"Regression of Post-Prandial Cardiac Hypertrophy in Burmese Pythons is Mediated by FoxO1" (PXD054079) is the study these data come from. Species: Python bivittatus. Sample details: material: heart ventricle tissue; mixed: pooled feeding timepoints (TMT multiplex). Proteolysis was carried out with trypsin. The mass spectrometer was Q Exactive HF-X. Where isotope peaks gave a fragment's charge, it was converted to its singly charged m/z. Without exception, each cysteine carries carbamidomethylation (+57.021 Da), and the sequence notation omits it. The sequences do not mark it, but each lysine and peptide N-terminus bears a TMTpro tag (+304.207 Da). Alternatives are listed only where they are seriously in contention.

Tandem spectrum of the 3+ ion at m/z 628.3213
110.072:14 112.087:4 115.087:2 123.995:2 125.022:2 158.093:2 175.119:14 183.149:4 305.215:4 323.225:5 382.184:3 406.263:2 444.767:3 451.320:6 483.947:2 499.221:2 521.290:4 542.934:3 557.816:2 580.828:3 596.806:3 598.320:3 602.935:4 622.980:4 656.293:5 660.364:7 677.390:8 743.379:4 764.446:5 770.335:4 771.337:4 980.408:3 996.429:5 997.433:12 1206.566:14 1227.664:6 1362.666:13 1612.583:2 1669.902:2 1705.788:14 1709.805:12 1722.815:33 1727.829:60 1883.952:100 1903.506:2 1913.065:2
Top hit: TDRPIPENPCHSR - 0.99
Formula: C72[13C]7H128N24[15N]2O25S
Theoretical neutral mass: 1881.9440 Da
Precursor mass error: -1.0 ppm
Matched intensity: 26%
Bond coverage: 7 of 12
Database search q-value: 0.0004
Taxon: Python bivittatus
Precursor neutral mass: 1881.942 Da
Peak annotations:
mz,ion
110.072,imm(H)
112.087,imm(R-NH3)
158.093,y1-NH3
175.119,y1
305.215,intact tag
382.184,y3-NH3
406.263,b1
521.290,b2
656.293,y5
660.364,b3-NH3
677.390,b3
770.335,y6
996.429,y8
1206.566,y10
1227.664,b8
1362.666,y11